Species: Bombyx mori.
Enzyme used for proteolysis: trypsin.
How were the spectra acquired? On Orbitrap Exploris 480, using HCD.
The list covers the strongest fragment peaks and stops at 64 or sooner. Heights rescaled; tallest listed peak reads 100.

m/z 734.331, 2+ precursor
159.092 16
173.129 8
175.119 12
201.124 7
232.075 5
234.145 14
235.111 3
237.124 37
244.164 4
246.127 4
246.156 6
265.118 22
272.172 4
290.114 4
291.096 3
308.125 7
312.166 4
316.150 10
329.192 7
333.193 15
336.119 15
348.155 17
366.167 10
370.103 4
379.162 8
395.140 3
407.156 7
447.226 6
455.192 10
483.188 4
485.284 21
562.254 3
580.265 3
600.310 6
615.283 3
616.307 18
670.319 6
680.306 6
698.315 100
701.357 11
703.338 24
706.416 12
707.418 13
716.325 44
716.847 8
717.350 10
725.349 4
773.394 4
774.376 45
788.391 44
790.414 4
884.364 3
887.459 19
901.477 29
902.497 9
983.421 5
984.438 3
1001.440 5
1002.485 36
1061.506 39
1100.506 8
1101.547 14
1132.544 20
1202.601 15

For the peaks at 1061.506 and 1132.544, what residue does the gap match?
Subtraction gives 71.038, which matches the residue mass of alanine (A) (71.037).

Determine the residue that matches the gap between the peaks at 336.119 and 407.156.
Subtraction gives 71.037, which matches the residue mass of alanine (A) (71.037).

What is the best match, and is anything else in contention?
DGYAC(cam)LSTDGVGPR (confidence 0.99)

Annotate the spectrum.
175.119	y1 +R
272.172	y2 +P
329.192	y3 +G
485.284	y5 +GV
600.310	y6 +D
701.357	y7 +T
788.391	y8 +S
901.477	y9 +L
1061.506	y10 +C(cam)
1132.544	y11 +A
336.119	b3 +DGY
407.156	b4 +A
312.166	y3-NH3
308.125	a3
379.162	a4
395.140	int. YAC(cam)
Further peaks fit a co-eluting peptide: TYTVDIASPSGEAR (2+, m/z 733.86): y2 246.156, b2 265.118, b3 366.167, b5 580.265, y6 616.307, y7 703.338, y8 774.376, y9 887.459, y10 1002.485, y12 1202.601